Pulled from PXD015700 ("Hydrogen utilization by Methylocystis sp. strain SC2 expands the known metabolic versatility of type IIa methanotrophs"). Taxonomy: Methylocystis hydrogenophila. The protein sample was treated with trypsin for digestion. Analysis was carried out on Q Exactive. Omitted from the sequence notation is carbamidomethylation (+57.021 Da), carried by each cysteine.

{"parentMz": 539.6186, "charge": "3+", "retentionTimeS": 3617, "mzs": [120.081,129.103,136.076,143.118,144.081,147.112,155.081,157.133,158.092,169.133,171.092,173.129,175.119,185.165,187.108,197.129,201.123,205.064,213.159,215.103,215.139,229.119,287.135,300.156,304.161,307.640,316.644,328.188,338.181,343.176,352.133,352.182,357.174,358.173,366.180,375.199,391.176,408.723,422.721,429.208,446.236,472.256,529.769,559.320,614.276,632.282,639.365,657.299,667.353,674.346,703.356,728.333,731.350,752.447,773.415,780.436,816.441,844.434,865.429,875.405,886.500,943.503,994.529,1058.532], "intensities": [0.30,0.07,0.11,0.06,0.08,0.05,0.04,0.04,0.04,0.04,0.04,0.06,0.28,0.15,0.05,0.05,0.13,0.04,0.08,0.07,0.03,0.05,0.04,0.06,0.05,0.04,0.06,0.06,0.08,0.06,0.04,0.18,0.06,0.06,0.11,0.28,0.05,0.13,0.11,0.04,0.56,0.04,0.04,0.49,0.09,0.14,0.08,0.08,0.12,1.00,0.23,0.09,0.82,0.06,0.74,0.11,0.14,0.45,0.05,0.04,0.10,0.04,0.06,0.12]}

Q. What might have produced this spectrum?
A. SM[+15.9949]RPGSVIVDLAAER (prob. 0.99)

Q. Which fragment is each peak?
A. 155.081: int PG | 158.092: y1-NH3+ | 175.119: y1+ | 185.165: int VI-CO | 187.108: int SV | 201.123: int DL-CO | 213.159: int VI | 215.103: int VD | 229.119: int DL | 287.135: y2-NH3+ | 300.156: int DLA | 304.161: y2+ | 307.640: b6-H2O++ | 316.644: b6++ | 328.188: int IVD | 357.174: b7-H2O++ | 358.173: y3-NH3+ | 366.180: b7++ | 375.199: y3+ | 391.176: b3+ | 422.721: b8++ | 429.208: y4-NH3+ | 446.236: y4+ | 472.256: b9++ | 529.769: b10++ | 559.320: y5+ | 614.276: b6-H2O+ | 632.282: b6+ | 667.353: b7-CH4SO+ | 674.346: y6+ | 703.356: a7+ | 731.350: b7+ | 773.415: y7+ | 780.436: b8-CH4SO+ | 816.441: a8+ | 844.434: b8+ | 886.500: y8+ | 943.503: b9+ | 994.529: b10-CH4SO+ | 1058.532: b10+

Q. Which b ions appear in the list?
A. b3, b6, b7, b8, b9 and b10.

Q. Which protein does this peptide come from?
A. proton-translocating NAD(P)(+) transhydrogenase (F7D13_11055, A0ABX6EIP5, Methylocystis rosea), residues 278 to 292 (other genes whose proteins hold it: 1).